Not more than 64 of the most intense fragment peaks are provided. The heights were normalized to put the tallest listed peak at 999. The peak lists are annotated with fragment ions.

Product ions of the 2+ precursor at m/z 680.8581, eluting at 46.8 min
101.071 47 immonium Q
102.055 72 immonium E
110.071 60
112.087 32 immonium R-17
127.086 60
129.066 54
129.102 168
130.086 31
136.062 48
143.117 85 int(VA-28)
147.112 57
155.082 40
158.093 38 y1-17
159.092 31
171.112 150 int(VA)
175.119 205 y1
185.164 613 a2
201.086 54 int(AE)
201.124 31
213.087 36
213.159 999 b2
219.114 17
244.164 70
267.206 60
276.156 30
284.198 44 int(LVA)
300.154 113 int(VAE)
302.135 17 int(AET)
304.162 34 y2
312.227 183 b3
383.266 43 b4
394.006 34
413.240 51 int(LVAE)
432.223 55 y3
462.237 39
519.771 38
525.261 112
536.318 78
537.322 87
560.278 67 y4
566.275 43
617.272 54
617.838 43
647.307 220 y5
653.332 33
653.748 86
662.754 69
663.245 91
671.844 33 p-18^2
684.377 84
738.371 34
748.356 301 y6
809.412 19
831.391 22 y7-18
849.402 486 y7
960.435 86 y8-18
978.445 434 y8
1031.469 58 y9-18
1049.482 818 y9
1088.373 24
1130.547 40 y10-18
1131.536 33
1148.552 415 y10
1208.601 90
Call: VLVAETTSQQER
Estimated probability: 0.99
Modified residues: none | Monoisotopic mass: 1359.6994 Da | Precursor mass error: +1.6 ppm | Share of listed intensity explained: 76% | Neutral mass: 1359.702 Da | Stretches of unproven order: V1-L2

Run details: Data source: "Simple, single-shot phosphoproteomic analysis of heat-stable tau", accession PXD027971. The study covers Macaca mulatta and Rattus norvegicus. The study develops an antibody-free, single-shot LC-MS/MS method to profile phosphorylation across the whole heat-stable tau protein, first in young versus aged rat frontal cortex and then in rhesus macaque prefrontal cortex. Macaques of different ages, young (<18 years) and aged (>18 years), including an aged animal with known low tau phosphorylation, were analysed. Each sample was run as total lysate and after TiO2 phosphopeptide enrichment, using either DTT or TCEP reduction. Conditions of this sample: material: dorsolateral prefrontal cortex; time: 25.3 years of age; age group: aged; extract: heat-stable fraction, total lysate (unenriched). The peptides come from proteins digested with trypsin. Mass spectrometer: Q Exactive.